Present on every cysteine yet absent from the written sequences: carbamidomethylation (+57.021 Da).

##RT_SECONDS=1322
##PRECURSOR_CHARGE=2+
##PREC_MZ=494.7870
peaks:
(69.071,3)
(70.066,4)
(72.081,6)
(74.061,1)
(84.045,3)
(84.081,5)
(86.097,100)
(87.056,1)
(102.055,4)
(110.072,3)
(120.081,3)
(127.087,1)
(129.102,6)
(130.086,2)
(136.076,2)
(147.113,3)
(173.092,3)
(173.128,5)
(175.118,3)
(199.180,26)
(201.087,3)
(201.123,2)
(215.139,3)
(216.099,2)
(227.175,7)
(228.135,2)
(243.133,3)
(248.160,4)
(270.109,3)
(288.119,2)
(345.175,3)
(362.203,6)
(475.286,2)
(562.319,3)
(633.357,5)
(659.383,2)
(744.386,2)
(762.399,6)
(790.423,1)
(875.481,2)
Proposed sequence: ILEASLNTK (high, 99%)
Chemical formula: C43H77N11O15
Theoretical neutral mass: 987.5601 Da
Precursor error: -0.6 ppm
Share of listed intensity explained: 89%
Bonds covered: 8 of 8
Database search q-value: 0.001
Measured neutral mass: 987.559 Da
Residues the ladder does not order: none
Annotation: L/I immonium (86.097) | a2 (199.180) | b2 (227.175) | y1-H2O (129.102) | y3 (362.203) | y7 (762.399) | int. SL-CO (173.128) | K-NH3 immonium (84.081) | y6 (633.357) | y2 (248.160) | E immonium (102.055) | int. EA-CO (173.092) | int. EA (201.087) | y1 (147.113) | int. LE (243.133) | y3-NH3 (345.175) | y5 (562.319) | int. LE-CO (215.139) | E-H2O immonium (84.045) | int. EAS-H2O (270.109) | int. NT (216.099) | y1-NH3 (130.086) | int. EAS (288.119) | y7-H2O (744.386) | y4 (475.286) | int. SL (201.123) | y8 (875.481) | int. LN (228.135) | T immonium (74.061) | N immonium (87.056)

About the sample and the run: Enzymatic digestion was performed using trypsin. Fragmentation type: HCD.